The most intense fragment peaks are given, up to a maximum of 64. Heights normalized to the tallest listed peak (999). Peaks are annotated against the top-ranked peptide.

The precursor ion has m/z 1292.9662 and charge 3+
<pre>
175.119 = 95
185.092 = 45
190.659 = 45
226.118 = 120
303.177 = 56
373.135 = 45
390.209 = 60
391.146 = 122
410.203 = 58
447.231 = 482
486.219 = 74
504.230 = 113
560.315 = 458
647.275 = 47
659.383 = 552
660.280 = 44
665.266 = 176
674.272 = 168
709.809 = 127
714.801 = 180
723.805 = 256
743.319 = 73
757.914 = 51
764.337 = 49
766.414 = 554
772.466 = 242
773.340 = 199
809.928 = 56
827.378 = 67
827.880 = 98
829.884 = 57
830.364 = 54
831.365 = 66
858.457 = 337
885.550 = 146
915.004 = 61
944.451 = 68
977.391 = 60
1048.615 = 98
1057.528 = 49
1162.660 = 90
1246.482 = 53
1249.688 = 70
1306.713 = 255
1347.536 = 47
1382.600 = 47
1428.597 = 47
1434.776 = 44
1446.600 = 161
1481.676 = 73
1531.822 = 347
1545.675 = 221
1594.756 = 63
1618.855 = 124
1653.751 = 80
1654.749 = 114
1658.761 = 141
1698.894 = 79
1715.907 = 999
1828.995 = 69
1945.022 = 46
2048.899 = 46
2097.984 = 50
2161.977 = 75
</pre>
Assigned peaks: 175.12 is y1 +R, 303.18 is y2 +Q, 390.21 is y3 +S, 447.23 is y4 +G, 560.32 is y5 +L, 659.38 is y6 +V, 772.47 is y7 +I, 885.55 is y8 +L, 1048.62 is y9 +Y, 1162.66 is y10 +N, 1249.69 is y11 +S, 1306.71 is y12 +G, 1434.78 is y13 +Q, 1531.82 is y14 +P, 766.41 is y14²⁺, 1618.86 is y15 +S, 809.93 is y15²⁺, 1715.91 is y16 +P, 858.46 is y16²⁺, 1829.00 is y17 +L, 915.00 is y17²⁺, 743.32 is b6, 977.39 is b8 +SM(ox), 1246.48 is b11 +GPD, 1347.54 is b12 +T, 674.27 is b12²⁺, 1446.60 is b13 +V, 723.81 is b13²⁺, 1545.68 is b14 +V, 773.34 is b14²⁺, 1658.76 is b15 +I, 829.88 is b15²⁺, 2048.90 is b19, 2161.98 is b20 +L, 1698.89 is y16-NH3, 665.27 is b12-H2O²⁺, 1382.60 is b13-CH4SO, 1428.60 is b13-H2O, 714.80 is b13-H2O²⁺, 1481.68 is b14-CH4SO, 764.34 is b14-H2O²⁺, 1594.76 is b15-CH4SO, 2097.98 is b20-CH4SO, 185.09 is internal PS, 226.12 is internal PQ, 391.15 is internal TSSD, 410.20 is internal PSPQ, 647.28 is internal PQGSNY
Best candidate: VMDM(ox)LHSM(ox)GPDTVVITSSDLPSPQGSNYLIVLGSQR (60%) or VM(ox)DMLHSM(ox)GPDTVVITSSDLPSPQGSNYLIVLGSQR (40%)
Protein's organism: Homo sapiens
Observed mass: 3875.877 Da

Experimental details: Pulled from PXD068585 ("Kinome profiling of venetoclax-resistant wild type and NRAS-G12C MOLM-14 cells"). Taxon: Homo sapiens. Sample details: strain: MOLM-14; material: cells; genotype: NRAS G12C; extract: multiplexed kinase inhibitor bead enrichment. Proteins were subjected to digestion with trypsin. Instrument: Q Exactive HF; fragmentation: HCD.